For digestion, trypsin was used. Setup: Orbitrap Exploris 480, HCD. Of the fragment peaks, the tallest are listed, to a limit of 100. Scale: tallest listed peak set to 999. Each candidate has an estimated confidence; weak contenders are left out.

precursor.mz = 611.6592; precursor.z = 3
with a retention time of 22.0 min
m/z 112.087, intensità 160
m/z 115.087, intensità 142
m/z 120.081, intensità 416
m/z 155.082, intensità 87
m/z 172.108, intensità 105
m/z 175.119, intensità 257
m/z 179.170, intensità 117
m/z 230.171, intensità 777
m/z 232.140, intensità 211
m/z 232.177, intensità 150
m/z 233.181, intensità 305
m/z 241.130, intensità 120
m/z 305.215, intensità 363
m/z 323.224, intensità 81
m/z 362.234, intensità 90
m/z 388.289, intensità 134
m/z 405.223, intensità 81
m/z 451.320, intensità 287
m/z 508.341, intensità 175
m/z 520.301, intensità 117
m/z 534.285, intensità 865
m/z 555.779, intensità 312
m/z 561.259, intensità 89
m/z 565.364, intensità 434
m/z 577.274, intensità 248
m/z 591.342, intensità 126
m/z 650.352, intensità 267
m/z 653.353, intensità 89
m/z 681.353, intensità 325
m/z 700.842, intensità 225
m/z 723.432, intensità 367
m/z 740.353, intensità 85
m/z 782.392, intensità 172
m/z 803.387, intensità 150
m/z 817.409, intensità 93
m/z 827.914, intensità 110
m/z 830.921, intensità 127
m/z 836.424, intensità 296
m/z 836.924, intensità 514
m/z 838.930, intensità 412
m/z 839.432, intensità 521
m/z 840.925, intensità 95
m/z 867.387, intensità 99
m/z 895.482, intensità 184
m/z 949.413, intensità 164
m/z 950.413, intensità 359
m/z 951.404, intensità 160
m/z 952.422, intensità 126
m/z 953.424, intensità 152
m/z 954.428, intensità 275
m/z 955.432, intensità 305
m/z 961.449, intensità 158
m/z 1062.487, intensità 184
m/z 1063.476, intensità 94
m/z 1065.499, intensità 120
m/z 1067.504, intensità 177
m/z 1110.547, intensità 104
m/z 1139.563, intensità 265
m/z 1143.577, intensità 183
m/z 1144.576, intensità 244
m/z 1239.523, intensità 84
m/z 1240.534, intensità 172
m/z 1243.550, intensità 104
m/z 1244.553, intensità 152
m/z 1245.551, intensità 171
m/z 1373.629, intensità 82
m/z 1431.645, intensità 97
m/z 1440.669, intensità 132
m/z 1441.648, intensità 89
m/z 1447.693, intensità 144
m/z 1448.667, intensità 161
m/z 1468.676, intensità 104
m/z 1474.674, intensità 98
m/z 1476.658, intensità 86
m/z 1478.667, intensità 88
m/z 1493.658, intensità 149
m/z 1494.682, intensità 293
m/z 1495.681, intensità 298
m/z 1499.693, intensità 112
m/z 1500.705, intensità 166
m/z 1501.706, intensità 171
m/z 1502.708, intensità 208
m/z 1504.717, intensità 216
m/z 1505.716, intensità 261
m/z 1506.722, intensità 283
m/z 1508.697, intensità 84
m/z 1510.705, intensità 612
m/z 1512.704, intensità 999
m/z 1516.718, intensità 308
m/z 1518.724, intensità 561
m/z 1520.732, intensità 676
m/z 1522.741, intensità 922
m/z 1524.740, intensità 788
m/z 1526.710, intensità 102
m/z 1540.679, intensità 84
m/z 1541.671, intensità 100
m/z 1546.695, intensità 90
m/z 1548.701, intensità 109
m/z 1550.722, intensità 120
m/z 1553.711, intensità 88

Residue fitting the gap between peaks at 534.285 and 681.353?
The residue matching the gap of 147.068 is phenylalanine (F), residue mass 147.068.

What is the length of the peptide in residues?
The peptide has 13 residues.

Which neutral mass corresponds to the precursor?
The calculation (m/z − 1.00728) × 3 returns 1831.956 Da.

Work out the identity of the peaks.
y_1 451.32; y_2 508.34; y_3 565.36; y_5 723.43; y_7 895.48; y_10++ 650.35; b_1 362.23; b_3 534.29; b_4 681.35; b_8 1110.55; b_8++ 555.78; a_4 653.35; imm. R-NH3 112.09; imm. F 120.08; tag ion 305.22

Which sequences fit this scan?
[TMTpro]-GGDFTRGDGTGGK[TMTpro]
Certainty: 99%
Close rivals: none close

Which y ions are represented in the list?
y1, y2, y3, y5, y7 and y10.

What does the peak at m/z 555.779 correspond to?
The ion b_8++ gives the peak at m/z 555.779; it corresponds to the first 8 residues (GGDFTRGD), charge 2+.